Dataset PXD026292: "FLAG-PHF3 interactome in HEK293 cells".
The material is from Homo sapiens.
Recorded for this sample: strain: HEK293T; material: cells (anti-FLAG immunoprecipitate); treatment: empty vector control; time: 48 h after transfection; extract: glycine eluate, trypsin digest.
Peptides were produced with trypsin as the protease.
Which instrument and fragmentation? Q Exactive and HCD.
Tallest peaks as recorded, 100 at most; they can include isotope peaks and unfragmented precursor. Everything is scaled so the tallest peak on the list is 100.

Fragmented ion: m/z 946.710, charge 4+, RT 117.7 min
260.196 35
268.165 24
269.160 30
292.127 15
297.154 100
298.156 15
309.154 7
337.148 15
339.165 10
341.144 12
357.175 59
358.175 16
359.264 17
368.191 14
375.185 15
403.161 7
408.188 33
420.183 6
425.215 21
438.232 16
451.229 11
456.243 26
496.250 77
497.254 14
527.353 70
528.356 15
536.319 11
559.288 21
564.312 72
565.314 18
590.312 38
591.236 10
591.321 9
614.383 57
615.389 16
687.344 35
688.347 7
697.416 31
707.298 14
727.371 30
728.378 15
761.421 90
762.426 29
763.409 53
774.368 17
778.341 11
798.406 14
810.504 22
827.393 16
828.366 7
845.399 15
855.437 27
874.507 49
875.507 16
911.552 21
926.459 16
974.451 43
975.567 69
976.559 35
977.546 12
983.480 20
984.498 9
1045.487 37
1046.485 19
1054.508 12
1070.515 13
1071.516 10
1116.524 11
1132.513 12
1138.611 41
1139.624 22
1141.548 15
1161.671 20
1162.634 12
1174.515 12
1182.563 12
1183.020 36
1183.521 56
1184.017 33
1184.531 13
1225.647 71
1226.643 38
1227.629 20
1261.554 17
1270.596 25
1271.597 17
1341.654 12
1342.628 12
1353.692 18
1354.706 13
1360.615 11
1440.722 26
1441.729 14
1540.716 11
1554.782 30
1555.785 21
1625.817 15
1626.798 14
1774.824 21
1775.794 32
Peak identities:
260.196  y2 +LK
359.264  y3 +V
527.353  y5 +PA
614.383  y6 +S
761.421  y7 +M(ox)
874.507  y8 +I
975.567  y9 +T
1138.611  y10 +Y
1225.647  y11 +S
1353.692  y12 +Q
1440.722  y13 +S
1554.782  y14 +N
1625.817  y15 +A
297.154  b3 +AQP
425.215  b5 +GA
496.250  b6 +A
763.409  b9 +PGI
926.459  b10 +Y
1054.508  b11 +Q
1182.563  b12 +Q
1540.716  b16
810.504  y8-CH4SO
911.552  y9-CH4SO
983.480  y19-NH3^2
1070.515  y21-NH3^2
337.148  b4-NH3
408.188  b5-NH3
269.160  a3
268.165  internal PGI
292.127  internal YQ
403.161  internal M(ox)SPA
420.183  internal YQQ
451.229  internal PGAAPG
559.288  internal PGIYQ
687.344  internal PGIYQQ
298.156  b3+i
497.254  b6+i
528.356  y5+i
615.389  y6+i
688.347  internal PGIYQQ+i
762.426  y7+i
875.507  y8+i
1139.624  y10+i
1226.643  y11+i
1354.706  y12+i
1441.729  y13+i
1555.785  y14+i
First choice: AQPGAAPGIYQQSAEASSSQGTAANSQSYTIM(ox)SPAVLK 98%
Calculated mass: 3782.8057 Da; Explained intensity: 56%; Backbone bonds with an ion: 21 of 37; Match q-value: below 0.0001; Protein's organism: Homo sapiens